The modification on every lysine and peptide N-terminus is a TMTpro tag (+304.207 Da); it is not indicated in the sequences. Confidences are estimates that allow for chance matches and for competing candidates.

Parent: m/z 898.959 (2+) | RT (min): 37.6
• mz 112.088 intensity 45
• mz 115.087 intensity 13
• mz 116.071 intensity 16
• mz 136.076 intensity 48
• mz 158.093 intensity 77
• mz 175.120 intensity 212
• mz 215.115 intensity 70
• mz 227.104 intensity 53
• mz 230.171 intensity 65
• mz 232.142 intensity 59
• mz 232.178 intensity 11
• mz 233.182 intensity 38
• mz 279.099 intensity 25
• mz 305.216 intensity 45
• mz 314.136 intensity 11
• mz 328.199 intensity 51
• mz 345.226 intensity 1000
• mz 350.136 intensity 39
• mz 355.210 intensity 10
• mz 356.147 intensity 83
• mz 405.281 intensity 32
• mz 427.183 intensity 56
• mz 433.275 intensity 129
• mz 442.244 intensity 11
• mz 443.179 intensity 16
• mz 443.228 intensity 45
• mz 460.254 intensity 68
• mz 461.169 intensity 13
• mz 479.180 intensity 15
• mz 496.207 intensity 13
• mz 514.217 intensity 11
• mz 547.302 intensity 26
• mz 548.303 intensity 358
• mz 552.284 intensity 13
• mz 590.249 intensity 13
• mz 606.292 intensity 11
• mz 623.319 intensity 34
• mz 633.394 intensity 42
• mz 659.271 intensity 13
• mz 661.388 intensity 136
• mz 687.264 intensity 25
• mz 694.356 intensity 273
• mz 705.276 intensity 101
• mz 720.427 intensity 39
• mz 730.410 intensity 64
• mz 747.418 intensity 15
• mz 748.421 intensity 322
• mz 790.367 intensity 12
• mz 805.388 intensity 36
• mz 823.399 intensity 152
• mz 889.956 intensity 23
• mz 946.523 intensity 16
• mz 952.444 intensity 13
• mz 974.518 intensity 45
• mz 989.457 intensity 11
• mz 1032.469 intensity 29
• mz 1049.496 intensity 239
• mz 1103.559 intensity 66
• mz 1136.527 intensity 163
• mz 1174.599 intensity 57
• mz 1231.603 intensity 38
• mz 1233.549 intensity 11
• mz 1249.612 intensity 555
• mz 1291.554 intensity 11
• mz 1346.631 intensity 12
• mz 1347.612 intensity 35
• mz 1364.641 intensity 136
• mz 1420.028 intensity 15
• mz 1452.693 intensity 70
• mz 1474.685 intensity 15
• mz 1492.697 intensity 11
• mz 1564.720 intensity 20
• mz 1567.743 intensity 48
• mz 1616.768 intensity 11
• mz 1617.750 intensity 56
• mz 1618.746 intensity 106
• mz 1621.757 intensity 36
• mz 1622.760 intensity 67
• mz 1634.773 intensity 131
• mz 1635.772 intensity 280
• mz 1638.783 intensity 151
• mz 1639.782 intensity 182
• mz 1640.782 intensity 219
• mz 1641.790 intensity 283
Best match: QDLSPEEAYDLGR (confident)
Modifications: only the fixed ones; Chemical formula: C71[13C]7H122N18[15N]2O28; Share of listed intensity explained: 73%; Bond coverage: 12 of 12; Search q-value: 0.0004; Protein: Proteasome subunit beta type-8 (Psmb8, P28063); Residues: 217-229; Species: Mus musculus; Observed mass: 1795.903 Da
Fragment assignments: y1 at 175.12, y2 at 232.14, y3 at 345.23, y4 at 460.25, y5 at 623.32, y6 at 694.36, y7 at 823.40, y8 at 952.44, y9 at 1049.50, y10 at 1136.53, y11 at 1249.61, y12 at 1364.64, b1 at 433.28, b2 at 548.30, b3 at 661.39, b4 at 748.42, b6 at 974.52, b7 at 1103.56, b8 at 1174.60, b10 at 1452.69, y1-NH3 at 158.09, y2-NH3 at 215.12, y3-NH3 at 328.20, y4-H2O at 442.24, y4-NH3 at 443.23, y5-NH3 at 606.29, y7-H2O at 805.39, y9-NH3 at 1032.47, y11-H2O at 1231.60, y12-H2O at 1346.63, y12-NH3 at 1347.61, b4-H2O at 730.41, a1 at 405.28, a3 at 633.39, a4 at 720.43, a6 at 946.52, p-H2O^2 at 889.96, PE internal at 227.10, YD internal at 279.10, SPE internal at 314.14, AYD internal at 350.14, PEE internal at 356.15, PEEA internal at 427.18, SPEE internal at 443.18, EAYD internal at 479.18, PEEAY internal at 590.25, PEEAYD internal at 705.28, R-NH3 immonium at 112.09, Y immonium at 136.08, tag ion at 305.22

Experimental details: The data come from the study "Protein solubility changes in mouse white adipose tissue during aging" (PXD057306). Species: Mus musculus. Conditions of this sample: run type: fraction series; material: white adipose tissue; fraction: basic pH reverse phase fraction 12. Digestion of the proteins employed trypsin. Data were collected with HCD fragmentation on Q Exactive HF.